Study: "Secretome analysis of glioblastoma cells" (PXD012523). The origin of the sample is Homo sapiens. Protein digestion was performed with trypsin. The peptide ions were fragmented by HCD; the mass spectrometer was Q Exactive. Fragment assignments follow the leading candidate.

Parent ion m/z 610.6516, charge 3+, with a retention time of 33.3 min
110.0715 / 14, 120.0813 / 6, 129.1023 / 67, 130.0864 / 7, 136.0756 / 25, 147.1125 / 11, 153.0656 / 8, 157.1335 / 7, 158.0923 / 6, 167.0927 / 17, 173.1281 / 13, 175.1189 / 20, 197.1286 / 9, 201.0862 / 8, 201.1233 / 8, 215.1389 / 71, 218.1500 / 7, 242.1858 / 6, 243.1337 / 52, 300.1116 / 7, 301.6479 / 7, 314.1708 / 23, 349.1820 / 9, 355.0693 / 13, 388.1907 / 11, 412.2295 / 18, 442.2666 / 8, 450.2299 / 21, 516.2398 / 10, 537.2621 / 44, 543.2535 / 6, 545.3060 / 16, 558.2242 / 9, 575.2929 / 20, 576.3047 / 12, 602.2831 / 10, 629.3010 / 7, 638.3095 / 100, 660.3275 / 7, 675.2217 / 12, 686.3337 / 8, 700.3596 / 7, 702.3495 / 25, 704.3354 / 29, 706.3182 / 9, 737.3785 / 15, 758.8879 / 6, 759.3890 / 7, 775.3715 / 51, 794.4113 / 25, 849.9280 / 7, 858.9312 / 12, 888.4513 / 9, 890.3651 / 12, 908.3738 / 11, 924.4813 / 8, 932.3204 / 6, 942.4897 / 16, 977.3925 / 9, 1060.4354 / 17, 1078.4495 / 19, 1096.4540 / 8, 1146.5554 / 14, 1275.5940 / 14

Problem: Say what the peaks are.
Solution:
147.1125 → y1 +K
218.1500 → y2 +A
412.2295 → y3 +H[+57.0215]
575.2929 → y4 +Y
704.3354 → y5 +E
775.3715 → y6 +A
388.1907 → y6^2
888.4513 → y7 +L
1146.5554 → y11
1275.5940 → y12 +E
702.3495 → y13^2 +K
758.8879 → y14^2 +L
794.4113 → y15^2 +A
858.9312 → y16^2 +E
243.1337 → b2 +LE
314.1708 → b3 +A
942.4897 → b10
129.1023 → y1-H2O
130.0864 → y1-NH3
201.1233 → y2-NH3
629.3010 → y12-H2O^2
849.9280 → y16-H2O^2
924.4813 → b10-H2O
215.1389 → a2
201.0862 → internal-EA
242.1858 → internal-LK
442.2666 → internal-EALK
110.0715 → Imm-H
136.0756 → Imm-Y
759.3890 → y14^2 13C

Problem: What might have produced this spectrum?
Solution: LEALKEGGGSLAEYH[+57.0215]AK
Posterior probability: 0.90

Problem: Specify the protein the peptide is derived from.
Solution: Apolipoprotein A-I (APOA1, P15497, Bos taurus), residues 201 to 217.

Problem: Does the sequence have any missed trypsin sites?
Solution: Number missed: 1, directly after K5.

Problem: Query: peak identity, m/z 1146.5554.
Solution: At m/z 1146.5554: y11, corresponding to the last 11 residues (GGGSLAEYHAK), charge 1+.